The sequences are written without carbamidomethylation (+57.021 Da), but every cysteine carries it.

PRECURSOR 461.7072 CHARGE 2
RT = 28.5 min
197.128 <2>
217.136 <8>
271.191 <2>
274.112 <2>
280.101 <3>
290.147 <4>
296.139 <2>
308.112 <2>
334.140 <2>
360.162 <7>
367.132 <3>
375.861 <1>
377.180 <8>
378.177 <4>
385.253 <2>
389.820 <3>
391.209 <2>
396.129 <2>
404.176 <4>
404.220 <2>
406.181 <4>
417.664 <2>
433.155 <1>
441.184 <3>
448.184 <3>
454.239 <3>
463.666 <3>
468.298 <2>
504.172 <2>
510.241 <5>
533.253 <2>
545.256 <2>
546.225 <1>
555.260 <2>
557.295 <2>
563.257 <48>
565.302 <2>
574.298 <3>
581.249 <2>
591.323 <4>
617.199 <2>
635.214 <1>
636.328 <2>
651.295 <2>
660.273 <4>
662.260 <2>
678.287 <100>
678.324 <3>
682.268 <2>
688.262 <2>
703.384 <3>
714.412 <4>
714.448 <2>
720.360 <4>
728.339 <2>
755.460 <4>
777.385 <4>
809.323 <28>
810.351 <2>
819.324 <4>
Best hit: LMDWSDR
Confidence in the match: very strong, 99%
Modifications: none; Elemental formula: C39H59N11O13S; Matched intensity: 63%; Bonds covered: 5 of 6; Protein's organism: Caulobacter vibrioides; Observed mass: 921.400 Da; Residues whose order the peaks leave open: D6-R7
Peaks accounted for:
217.14 → a2
290.15 → y2
360.16 → b3
377.18 → y3
433.16 → int. MDW
504.17 → int. DWSD
545.26 → y4-H2O
546.23 → y4-NH3
563.26 → y4
660.27 → y5-H2O
678.29 → y5
809.32 → y6

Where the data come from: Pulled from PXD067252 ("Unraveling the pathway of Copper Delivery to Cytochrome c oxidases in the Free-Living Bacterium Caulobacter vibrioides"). The sample originates from Caulobacter vibrioides NA1000. Experimental condition: strain: NA1000; material: whole cells. Proteins were cut into peptides with trypsin. The peptides were measured on timsTOF Pro.